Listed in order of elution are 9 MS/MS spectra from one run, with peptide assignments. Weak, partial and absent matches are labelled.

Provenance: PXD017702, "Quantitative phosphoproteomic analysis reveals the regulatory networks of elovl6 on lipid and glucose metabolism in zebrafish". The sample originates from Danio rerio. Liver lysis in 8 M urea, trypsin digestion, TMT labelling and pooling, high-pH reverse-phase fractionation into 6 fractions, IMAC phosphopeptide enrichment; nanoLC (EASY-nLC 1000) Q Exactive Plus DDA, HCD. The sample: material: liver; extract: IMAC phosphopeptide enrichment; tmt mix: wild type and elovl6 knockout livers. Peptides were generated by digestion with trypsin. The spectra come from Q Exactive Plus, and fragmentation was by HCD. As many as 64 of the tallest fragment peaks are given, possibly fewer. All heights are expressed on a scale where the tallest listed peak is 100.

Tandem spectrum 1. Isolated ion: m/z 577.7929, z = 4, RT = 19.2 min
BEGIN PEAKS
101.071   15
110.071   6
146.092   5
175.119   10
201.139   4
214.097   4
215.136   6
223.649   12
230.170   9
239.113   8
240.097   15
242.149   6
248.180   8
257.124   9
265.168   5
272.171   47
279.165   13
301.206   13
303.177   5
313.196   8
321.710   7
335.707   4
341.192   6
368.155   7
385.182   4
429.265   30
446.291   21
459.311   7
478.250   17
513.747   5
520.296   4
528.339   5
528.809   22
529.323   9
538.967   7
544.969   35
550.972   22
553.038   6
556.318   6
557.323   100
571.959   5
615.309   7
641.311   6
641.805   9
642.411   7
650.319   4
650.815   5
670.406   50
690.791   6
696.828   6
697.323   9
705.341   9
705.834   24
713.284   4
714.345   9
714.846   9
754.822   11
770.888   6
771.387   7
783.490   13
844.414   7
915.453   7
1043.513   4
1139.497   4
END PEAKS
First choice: (+229.16)-AQQIIQQQQATQHHS(+79.97)PR
How sure: 99%
Calculated monoisotopic mass: 2307.1436 Da
Precursor error: -0.5 ppm
Share of listed intensity explained: 58%
Taxon: Danio rerio
Neutral mass: 2307.142 Da
Ion assignments: y1 = 175.12; y2 = 272.17; y5 = 713.28; b1 = 301.21; b2 = 429.27; b3 = 557.32; b4 = 670.41; b5 = 783.49; y3-H3PO4 = 341.19; y4-H3PO4 = 478.25; y5-H3PO4 = 615.31; y7-H3PO4 = 844.41; y8-H3PO4 = 915.45; y9-H3PO4 = 1043.51; y11-H3PO4++ = 650.32; y11-NH3++ = 690.79; y12-H3PO4++ = 714.35; y12-NH3++ = 754.82; y13-H3PO4++ = 770.89; a3 = 529.32; a4 = 642.41; internal QI = 242.15; internal QQ = 257.12; internal QQQ = 385.18; immonium Q = 101.07; immonium H = 110.07; intact tag = 230.17; y11-H3PO4++ 13C = 650.82; y12-H3PO4++ 13C = 714.85; y13-H3PO4++ 13C = 771.39

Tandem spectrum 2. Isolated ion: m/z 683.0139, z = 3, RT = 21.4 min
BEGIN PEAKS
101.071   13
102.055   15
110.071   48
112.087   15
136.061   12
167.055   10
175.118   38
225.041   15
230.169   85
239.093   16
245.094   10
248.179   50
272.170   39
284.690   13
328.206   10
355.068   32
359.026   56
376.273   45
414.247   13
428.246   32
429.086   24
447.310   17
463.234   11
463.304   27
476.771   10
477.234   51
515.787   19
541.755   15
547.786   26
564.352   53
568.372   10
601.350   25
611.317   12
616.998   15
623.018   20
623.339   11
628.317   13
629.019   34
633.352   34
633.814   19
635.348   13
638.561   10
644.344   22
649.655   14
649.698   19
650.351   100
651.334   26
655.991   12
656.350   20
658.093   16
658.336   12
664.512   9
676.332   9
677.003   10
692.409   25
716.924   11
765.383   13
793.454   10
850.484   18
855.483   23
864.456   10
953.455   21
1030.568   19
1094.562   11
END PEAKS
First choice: (+229.16)-RLS(+79.97)SAEPM(+15.99)GTQTSK(+229.16)
How sure: 90%
Alternatives: (+229.16)-RLSS(+79.97)AEPM(+15.99)GTQTSK(+229.16), probability 5%
Calculated monoisotopic mass: 2046.0223 Da
Precursor error: -1.2 ppm
Share of listed intensity explained: 45%
Taxon: Danio rerio
Neutral mass: 2046.020 Da
Ion assignments, assuming the first: y1 = 376.27; y2 = 463.30; y3 = 564.35; y4 = 692.41; y5 = 793.45; y6 = 850.48; y8 = 1094.56; y8++ = 547.79; b6 = 953.46; b6++ = 477.23; y8-CH4SO = 1030.57; y8-CH4SO++ = 515.79; b3-H3PO4 = 568.37; b3-H3PO4++ = 284.69; b4-H3PO4++ = 328.21; b6-H3PO4 = 855.48; b6-H3PO4++ = 428.25; b7-H3PO4++ = 476.77; parent-H3PO4+++ = 650.35; parent-H2O+++ = 677.00; immonium Q = 101.07; immonium E = 102.06; immonium R-NH3 = 112.09; intact tag = 230.17

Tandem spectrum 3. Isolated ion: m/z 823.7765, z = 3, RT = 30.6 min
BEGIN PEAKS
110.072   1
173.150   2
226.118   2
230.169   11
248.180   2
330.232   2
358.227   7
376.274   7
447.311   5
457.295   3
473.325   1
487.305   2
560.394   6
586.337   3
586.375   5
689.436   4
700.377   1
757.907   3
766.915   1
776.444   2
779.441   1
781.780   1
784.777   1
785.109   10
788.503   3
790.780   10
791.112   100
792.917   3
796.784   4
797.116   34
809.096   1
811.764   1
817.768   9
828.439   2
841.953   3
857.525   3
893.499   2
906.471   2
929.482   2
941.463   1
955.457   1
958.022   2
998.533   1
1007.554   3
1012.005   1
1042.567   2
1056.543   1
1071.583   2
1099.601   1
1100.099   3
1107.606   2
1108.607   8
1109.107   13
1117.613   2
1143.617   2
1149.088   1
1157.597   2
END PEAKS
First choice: (+229.16)-QVENQTLTSQRS(+79.97)VELAK(+229.16)
How sure: 90%
Alternatives: (+229.16)-QVENQTLTS(+79.97)QRSVELAK(+229.16), probability 5%
Calculated monoisotopic mass: 2468.3042 Da
Precursor error: +1.4 ppm
Share of listed intensity explained: 61%
Taxon: Danio rerio
Neutral mass: 2468.308 Da
Ion assignments, assuming the first: y1 = 376.27; y2 = 447.31; y3 = 560.39; y4 = 689.44; y5 = 788.50; y16++ = 1056.54; b1 = 358.23; b2 = 457.30; b3 = 586.34; b4 = 700.38; b5 = 828.44; b6 = 929.48; b7 = 1042.57; b8 = 1143.62; b11++ = 757.91; b14++ = 955.46; b15++ = 1012.01; y6-H3PO4 = 857.53; y14-H3PO4++ = 893.50; y15-H3PO4++ = 958.02; y16-H3PO4++ = 1007.55; b13-H3PO4++ = 841.95; b14-H3PO4++ = 906.47; b16-H3PO4++ = 998.53; a1 = 330.23; parent-H3PO4+++ = 791.11; parent-H2O+++ = 817.77; intact tag = 230.17

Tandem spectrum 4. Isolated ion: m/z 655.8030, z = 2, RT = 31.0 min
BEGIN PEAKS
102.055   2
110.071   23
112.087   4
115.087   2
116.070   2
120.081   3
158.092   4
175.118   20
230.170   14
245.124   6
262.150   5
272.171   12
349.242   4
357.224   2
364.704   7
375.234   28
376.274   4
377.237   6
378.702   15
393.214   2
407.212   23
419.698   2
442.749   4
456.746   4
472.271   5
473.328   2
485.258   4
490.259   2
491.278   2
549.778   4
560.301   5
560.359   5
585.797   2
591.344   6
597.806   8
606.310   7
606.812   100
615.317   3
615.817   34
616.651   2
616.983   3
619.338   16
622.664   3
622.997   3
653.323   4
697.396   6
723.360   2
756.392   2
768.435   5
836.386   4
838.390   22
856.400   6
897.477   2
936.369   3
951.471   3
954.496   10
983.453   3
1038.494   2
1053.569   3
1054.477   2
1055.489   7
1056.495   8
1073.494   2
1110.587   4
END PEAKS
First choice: (+229.16)-FNS(+79.97)YDISR
How sure: 99%
Calculated monoisotopic mass: 1309.5907 Da
Precursor error: +0.6 ppm
Share of listed intensity explained: 47%
Taxon: Danio rerio
Neutral mass: 1309.591 Da
Ion assignments: y1 = 175.12; y2 = 262.15; y3 = 375.23; y4 = 490.26; y5 = 653.32; b1 = 377.24; b2 = 491.28; b5 = 936.37; y1-NH3 = 158.09; y2-NH3 = 245.12; y3-H2O = 357.22; y7-H3PO4 = 836.39; b3-H3PO4 = 560.30; b4-H3PO4 = 723.36; b5-H3PO4 = 838.39; b6-H3PO4 = 951.47; a1 = 349.24; parent-H3PO4++ = 606.81; immonium R-NH3 = 112.09; immonium F = 120.08; intact tag = 230.17

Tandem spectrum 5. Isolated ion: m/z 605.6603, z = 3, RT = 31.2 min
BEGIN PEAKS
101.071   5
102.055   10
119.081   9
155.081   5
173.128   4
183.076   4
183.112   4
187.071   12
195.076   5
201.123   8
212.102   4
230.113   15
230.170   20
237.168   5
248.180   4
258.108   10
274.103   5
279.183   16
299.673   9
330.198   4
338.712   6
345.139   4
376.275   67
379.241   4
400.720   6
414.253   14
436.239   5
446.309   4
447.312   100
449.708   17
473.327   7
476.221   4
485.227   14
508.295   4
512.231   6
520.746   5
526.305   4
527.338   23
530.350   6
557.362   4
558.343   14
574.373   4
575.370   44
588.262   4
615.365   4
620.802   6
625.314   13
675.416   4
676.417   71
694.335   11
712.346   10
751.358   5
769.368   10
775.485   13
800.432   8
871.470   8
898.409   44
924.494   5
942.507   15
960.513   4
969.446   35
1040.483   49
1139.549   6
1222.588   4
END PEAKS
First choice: (+229.16)-T(+79.97)TISGEAAVTQAK(+229.16)
How sure: 55%
Alternatives: (+229.16)-TT(+79.97)ISGEAAVTQAK(+229.16), probability 40%
Taxon: Danio rerio
Neutral mass: 1813.959 Da
Ion assignments, assuming the first: y1 = 376.28; y2 = 447.31; y3 = 575.37; y4 = 676.42; y4++ = 338.71; y5 = 775.49; b2 = 512.23; b3 = 625.31; b4 = 712.35; b5 = 769.37; b6 = 898.41; b7 = 969.45; b8 = 1040.48; b9 = 1139.55; y3-H2O = 557.36; y3-NH3 = 558.34; y4-NH3++ = 330.20; y5-H2O++ = 379.24; b2-H3PO4 = 414.25; b3-H3PO4 = 527.34; b4-H2O = 694.34; b5-H2O = 751.36; b6-H3PO4 = 800.43; b7-H3PO4 = 871.47; b8-H3PO4 = 942.51; b10-H2O = 1222.59; internal IS-CO = 173.13; internal IS-H2O = 183.11; internal GE = 187.07; internal IS = 201.12; internal TQ-H2O = 212.10; internal TQ = 230.11; internal GEA = 258.11; internal SGE = 274.10; internal SGEA = 345.14; immonium Q = 101.07; immonium E = 102.06; intact tag = 230.17

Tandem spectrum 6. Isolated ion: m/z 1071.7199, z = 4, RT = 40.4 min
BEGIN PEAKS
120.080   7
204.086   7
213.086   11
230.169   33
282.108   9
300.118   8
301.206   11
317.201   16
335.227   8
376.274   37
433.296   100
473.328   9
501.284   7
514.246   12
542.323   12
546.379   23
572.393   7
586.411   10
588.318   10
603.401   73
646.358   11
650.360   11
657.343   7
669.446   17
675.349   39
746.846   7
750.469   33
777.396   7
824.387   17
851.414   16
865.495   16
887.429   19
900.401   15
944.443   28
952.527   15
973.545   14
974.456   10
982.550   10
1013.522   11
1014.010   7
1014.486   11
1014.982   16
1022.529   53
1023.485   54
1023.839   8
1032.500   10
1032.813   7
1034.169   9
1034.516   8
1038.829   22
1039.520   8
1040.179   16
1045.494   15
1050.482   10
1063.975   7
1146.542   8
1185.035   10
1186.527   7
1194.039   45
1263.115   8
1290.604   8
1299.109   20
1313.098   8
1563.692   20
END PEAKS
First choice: (+229.16)-SPSSSPDSATGSGTDPARPDTGEPLGGGS(+79.97)DS(+79.97)DSDFGLGK(+229.16)
How sure: 70%
Alternatives: (+229.16)-SPSSSPDSATGSGTDPARPDTGEPLGGGS(+79.97)DSDS(+79.97)DFGLGK(+229.16), probability 15%; (+229.16)-SPSSSPDSATGSGTDPARPDTGEPLGGGSDS(+79.97)DS(+79.97)DFGLGK(+229.16), probability 10%
Taxon: Danio rerio
Neutral mass: 4282.850 Da
Ion assignments, assuming the first: y1 = 376.27; y2 = 433.30; y3 = 546.38; y4 = 603.40; y5 = 750.47; y6 = 865.50; y7 = 952.53; b1 = 317.20; b3 = 501.28; b4 = 588.32; b5 = 675.35; b7 = 887.43; b8 = 974.46; b9 = 1045.49; b10 = 1146.54; b12 = 1290.60; b15 = 1563.69; b18++ = 944.44; b20++ = 1050.48; b23++ = 1194.04; b25++ = 1299.11; y16-H3PO4++ = 900.40; b5-H2O = 657.34; b23-H2O++ = 1185.04; internal PD = 213.09; internal SPD-H2O = 282.11; internal SPD = 300.12; immonium F = 120.08; intact tag = 230.17

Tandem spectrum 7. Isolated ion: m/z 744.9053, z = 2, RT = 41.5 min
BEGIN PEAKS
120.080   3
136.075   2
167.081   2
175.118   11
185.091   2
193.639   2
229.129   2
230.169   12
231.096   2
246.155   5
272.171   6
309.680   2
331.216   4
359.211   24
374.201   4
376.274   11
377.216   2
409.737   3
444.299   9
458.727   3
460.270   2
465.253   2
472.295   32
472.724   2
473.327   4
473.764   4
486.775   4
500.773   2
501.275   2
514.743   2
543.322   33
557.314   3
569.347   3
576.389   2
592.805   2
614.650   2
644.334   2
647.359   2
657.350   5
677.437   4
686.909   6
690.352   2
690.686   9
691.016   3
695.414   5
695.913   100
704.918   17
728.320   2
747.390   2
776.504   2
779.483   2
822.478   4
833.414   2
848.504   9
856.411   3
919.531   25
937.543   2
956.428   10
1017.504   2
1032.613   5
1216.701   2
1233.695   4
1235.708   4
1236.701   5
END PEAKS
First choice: (+229.16)-ELPPLS(+79.97)PSIAR
How sure: 99%
Calculated monoisotopic mass: 1487.7952 Da
Precursor error: +0.6 ppm
Share of listed intensity explained: 63%
Taxon: Danio rerio
Neutral mass: 1487.796 Da
Ion assignments: y1 = 175.12; y2 = 246.16; y5 = 543.32; y9 = 1017.50; b1 = 359.21; b2 = 472.30; b3 = 569.35; b5 = 779.48; y2-NH3 = 229.13; y8-H3PO4 = 822.48; y9-H3PO4 = 919.53; y9-H3PO4++ = 460.27; b6-H3PO4 = 848.50; b10-H3PO4 = 1216.70; a1 = 331.22; a2 = 444.30; parent-H3PO4++ = 695.91; internal PS-H2O = 167.08; internal PS = 185.09; intact tag = 230.17

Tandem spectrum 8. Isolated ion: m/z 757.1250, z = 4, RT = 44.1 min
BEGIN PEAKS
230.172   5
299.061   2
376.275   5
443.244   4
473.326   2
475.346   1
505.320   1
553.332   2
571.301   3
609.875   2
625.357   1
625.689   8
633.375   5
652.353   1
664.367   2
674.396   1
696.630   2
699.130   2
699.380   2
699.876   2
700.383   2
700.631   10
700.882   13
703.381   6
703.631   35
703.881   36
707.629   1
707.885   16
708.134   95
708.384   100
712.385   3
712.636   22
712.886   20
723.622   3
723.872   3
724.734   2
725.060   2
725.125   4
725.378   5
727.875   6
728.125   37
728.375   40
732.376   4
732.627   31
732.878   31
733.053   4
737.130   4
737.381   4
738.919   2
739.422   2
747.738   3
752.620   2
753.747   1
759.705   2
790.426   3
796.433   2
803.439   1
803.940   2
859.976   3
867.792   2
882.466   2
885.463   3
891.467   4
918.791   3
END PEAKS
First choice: (+229.16)-SGS(+79.97)QS(+79.97)SLDRLEEELK(+229.16)DQEK(+229.16)
How sure: 25%
Alternatives: (+229.16)-SGS(+79.97)QSS(+79.97)LDRLEEELK(+229.16)DQEK(+229.16), probability 25%; (+229.16)-S(+79.97)GSQS(+79.97)SLDRLEEELK(+229.16)DQEK(+229.16), probability 15%; (+229.16)-S(+79.97)GSQSS(+79.97)LDRLEEELK(+229.16)DQEK(+229.16), probability 10%
Neutral mass: 3024.471 Da
Ion assignments, assuming the first: y1 = 376.28; y2 = 505.32; y3 = 633.38; y5++ = 553.33; y6++ = 609.88; y7++ = 674.40; y8++ = 738.92; y9++ = 803.44; y10++ = 859.98; y11+++ = 625.69; b3-H3PO4 = 443.24; b4-H3PO4 = 571.30; parent-H3PO4++++ = 732.63; parent-H2O++++ = 752.62; parent-H3PO4++++ 13C = 732.88; y8++ 13C = 739.42; y9++ 13C = 803.94

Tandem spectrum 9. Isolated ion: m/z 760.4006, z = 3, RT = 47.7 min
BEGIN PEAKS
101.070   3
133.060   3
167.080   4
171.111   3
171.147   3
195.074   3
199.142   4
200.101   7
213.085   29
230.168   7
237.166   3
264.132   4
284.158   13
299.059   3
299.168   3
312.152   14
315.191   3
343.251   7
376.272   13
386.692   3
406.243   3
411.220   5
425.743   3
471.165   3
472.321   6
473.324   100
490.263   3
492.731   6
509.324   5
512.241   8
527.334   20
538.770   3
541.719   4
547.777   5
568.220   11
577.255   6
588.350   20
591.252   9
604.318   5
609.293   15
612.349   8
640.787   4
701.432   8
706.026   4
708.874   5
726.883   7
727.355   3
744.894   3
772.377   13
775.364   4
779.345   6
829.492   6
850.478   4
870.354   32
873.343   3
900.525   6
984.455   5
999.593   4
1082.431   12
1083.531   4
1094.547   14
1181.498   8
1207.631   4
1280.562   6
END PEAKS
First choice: (+229.16)-EAS(+79.97)LC(+57.02)PDVVVAQIDPK(+229.16)
How sure: 99%
Calculated monoisotopic mass: 2278.1686 Da
Precursor error: +5.0 ppm
Share of listed intensity explained: 60%
Taxon: Danio rerio
Neutral mass: 2278.180 Da
Ion assignments: y1 = 376.27; y2 = 473.32; y2++ = 237.17; y3 = 588.35; y4 = 701.43; y5 = 829.49; y6 = 900.53; y7 = 999.59; b5 = 870.35; b7 = 1082.43; b8 = 1181.50; b9 = 1280.56; y5-H2O++ = 406.24; b4-H3PO4 = 612.35; b5-H3PO4 = 772.38; b7-H3PO4 = 984.46; b8-H3PO4 = 1083.53; internal VA = 171.11; internal VV-CO = 171.15; internal VV = 199.14; internal AQ = 200.10; internal PD = 213.09; internal VAQ = 299.17; internal PDV = 312.15; internal PDVV = 411.22; immonium Q = 101.07; intact tag = 230.17